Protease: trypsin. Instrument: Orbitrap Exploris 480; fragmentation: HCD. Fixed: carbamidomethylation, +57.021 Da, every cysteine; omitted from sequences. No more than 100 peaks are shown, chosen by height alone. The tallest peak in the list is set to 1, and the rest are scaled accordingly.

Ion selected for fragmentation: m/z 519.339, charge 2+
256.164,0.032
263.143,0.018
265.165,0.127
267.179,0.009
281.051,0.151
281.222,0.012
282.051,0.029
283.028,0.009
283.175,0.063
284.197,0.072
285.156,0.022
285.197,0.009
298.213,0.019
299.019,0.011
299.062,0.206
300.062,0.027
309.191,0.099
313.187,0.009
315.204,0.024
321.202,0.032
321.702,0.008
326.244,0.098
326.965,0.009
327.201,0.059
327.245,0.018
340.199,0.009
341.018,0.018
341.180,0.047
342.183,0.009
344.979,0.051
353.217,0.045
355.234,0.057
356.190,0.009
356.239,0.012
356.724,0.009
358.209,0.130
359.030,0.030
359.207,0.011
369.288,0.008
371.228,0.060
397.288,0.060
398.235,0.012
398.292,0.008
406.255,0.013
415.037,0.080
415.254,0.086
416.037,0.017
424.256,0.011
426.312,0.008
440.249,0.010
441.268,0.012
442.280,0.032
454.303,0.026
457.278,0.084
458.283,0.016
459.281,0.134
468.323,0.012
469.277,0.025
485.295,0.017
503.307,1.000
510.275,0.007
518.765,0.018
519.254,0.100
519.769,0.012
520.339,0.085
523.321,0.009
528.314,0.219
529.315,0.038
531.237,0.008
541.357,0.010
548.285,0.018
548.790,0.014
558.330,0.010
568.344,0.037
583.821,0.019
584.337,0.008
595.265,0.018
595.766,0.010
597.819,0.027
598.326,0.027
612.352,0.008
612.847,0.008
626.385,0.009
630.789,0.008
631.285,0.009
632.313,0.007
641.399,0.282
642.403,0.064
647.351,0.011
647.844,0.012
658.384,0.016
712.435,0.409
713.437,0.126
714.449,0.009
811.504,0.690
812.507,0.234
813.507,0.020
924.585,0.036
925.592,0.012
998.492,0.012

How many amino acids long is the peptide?
Length: 10 residues.

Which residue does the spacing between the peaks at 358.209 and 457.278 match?
The spacing of 99.069 matches valine (V), whose residue mass is 99.068.

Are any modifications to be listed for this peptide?
The answer is no.

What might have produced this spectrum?
LIVAIAVNPK
P(correct): 99%

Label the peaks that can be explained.
811.504,y8+
712.435,y7+
641.399,y6+
812.507,y8+ iso1
528.314,y5+
358.209,y3+
713.437,y7+ iso1
326.244,b3+
457.278,y4+
284.197,internal-IVA
642.403,y6+ iso1
355.234,internal-VAIA
341.180,y3-NH3+
529.315,y5+ iso1
924.585,y9+
256.164,internal-AIA
321.202,y6++
285.156,internal-AVN
813.507,y8+ iso2
327.245,b3+ iso1
458.283,y4+ iso1
406.255,y8++
925.592,y9+ iso1
356.239,internal-VAIA iso1
440.249,y4-NH3+
340.199,y3-H2O+
356.724,y7++
342.183,y3-NH3+ iso1
321.702,y6++ iso1

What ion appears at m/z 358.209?
For m/z 358.209, the assignment is y3+: the last 3 residues (NPK), charge 1+.

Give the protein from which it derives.
Phosphopantetheine adenylyltransferase (coaD, Q1D6Z1), residues 31 to 40.

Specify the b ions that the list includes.
b3.